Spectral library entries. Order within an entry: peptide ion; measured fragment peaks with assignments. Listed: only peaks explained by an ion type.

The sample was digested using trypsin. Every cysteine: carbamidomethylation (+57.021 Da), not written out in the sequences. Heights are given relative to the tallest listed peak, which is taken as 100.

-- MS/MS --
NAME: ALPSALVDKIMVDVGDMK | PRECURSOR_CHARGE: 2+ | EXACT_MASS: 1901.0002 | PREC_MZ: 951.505
mz:256.1241 int:5 PSA internal / mz:278.1496 int:11 y2 / mz:369.2083 int:9 b4
mz:440.2444 int:10 b5 / mz:549.2620 int:17 y5 / mz:553.3287 int:12 b6
mz:652.3945 int:18 b7 / mz:664.2939 int:11 y6 / mz:763.3644 int:13 y7
mz:915.9768 int:6 y17^2 / mz:1135.5903 int:6 y10 / mz:1717.8777 int:100 y16
Assignment confidence: high, 99%

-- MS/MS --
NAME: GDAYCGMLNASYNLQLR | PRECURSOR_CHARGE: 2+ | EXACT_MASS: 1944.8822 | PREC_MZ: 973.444
mz:407.1452 int:4 b4 / mz:416.2546 int:6 y3 / mz:529.3375 int:3 y4
mz:539.1879 int:3 a5 / mz:567.1762 int:3 b5 / mz:624.2052 int:4 b6
mz:643.3839 int:7 y5 / mz:737.2364 int:3 b7-H2O / mz:755.2402 int:12 b7
mz:770.3659 int:2 y13^2 / mz:806.4442 int:8 y6 / mz:868.3262 int:12 b8
mz:893.4853 int:9 y7 / mz:964.5114 int:4 y8 / mz:982.3750 int:2 b9
mz:1078.5664 int:9 y9 / mz:1191.6530 int:2 y10 / mz:1192.6571 int:2 y10 isotope
mz:1702.7941 int:5 y14 / mz:1945.8848 int:100 prec
Assignment confidence: high, 99%